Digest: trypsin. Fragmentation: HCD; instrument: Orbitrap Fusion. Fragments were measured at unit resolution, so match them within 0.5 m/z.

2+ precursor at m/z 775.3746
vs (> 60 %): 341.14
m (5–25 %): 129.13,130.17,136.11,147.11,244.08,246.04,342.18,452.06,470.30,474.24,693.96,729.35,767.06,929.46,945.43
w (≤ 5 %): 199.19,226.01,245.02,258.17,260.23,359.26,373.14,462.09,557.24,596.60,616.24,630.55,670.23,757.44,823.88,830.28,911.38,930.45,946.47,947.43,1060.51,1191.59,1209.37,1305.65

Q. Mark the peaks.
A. {"y1 +K": 147.11, "y2 +P": 244.08, "y3 +P": 341.14, "y4 +E": 470.30, "b4": 373.14, "b6 +KD": 616.24, "b7 +I": 729.35, "b8 +T": 830.28, "b9 +V": 929.46, "b11 +C[Trioxidation]E": 1209.37, "y1-H2O": 129.13, "b9-H2O": 911.38, "b11-H2O": 1191.59, "prec-NH3 2+": 767.06, "b9 M+1": 930.45}

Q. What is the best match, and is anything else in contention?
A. GSDIKDITVC[Trioxidation]EPPK
Estimated confidence: 0.90

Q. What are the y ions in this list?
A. y1, y2, y3 and y4.